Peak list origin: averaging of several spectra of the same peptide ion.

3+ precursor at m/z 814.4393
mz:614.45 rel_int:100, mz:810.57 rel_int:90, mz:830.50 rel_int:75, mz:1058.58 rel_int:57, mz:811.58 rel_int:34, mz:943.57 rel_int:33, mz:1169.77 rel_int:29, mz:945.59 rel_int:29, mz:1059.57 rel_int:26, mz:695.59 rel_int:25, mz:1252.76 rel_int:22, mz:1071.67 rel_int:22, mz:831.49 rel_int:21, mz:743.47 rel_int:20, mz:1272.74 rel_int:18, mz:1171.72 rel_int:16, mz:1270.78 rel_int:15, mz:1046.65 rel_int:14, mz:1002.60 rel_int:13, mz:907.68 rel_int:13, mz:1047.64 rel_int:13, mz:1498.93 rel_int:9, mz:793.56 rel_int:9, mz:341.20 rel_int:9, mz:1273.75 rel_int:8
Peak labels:
614.45 y(6)
743.47 y(7) +E
830.50 y(8) +S
943.57 y(9) +I
1058.58 y(10) +D
1171.72 y(11) +I
1272.74 y(12) +T
695.59 b(6)
810.57 b(7) +D
907.68 b(8) +P
1169.77 b(10) +YV
1270.78 b(11) +T
1498.93 b(13) +ID
793.56 b(7)-NH3
1252.76 b(11)-H2O
811.58 b(7) iso1
831.49 y(8) iso1
1059.57 y(10) iso1
1273.75 y(12) iso1
Assignment: RLLNVVDPYVTIDISEPGGEVR
Conf.: 90%
PTMs: none; Monoisotopic mass: 2440.2962 Da; Matched intensity: 86%; Order not shown by the fragments: R1-V6, Y9-V10, P17-R22

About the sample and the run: Material from Zea mays was analysed. Fragmentation type: HCD. The fragment scans are low resolution (about ±0.5 m/z).